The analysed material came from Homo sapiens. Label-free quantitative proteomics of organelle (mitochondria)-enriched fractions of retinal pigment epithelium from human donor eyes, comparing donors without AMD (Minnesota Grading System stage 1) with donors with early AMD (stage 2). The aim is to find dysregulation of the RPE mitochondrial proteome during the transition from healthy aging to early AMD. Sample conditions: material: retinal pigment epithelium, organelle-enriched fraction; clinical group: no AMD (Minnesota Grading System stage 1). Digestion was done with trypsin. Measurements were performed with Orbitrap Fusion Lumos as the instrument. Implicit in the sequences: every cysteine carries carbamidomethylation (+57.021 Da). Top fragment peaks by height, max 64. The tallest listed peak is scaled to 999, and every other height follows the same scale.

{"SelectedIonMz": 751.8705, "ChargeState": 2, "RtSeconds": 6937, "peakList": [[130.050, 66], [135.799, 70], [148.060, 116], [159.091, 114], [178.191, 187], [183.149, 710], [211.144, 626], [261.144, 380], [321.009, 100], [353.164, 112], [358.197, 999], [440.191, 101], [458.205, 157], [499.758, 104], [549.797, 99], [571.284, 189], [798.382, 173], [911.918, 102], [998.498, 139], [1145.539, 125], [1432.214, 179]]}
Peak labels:
358.197	y3
183.149	internal PL-CO
211.144	internal PL
261.144	y2
571.284	b5
798.382	b8-H2O
458.205	b4
998.498	b10-H2O
1145.539	b11
148.060	y1
159.091	immonium W
440.191	b4-H2O
130.050	y1-H2O
Best candidate: SPSWISASVTEPLE (confidence 0.90)
Mass error: -2.4 ppm | Matched intensity: 80% | Peptide ends: one end was not made by the enzyme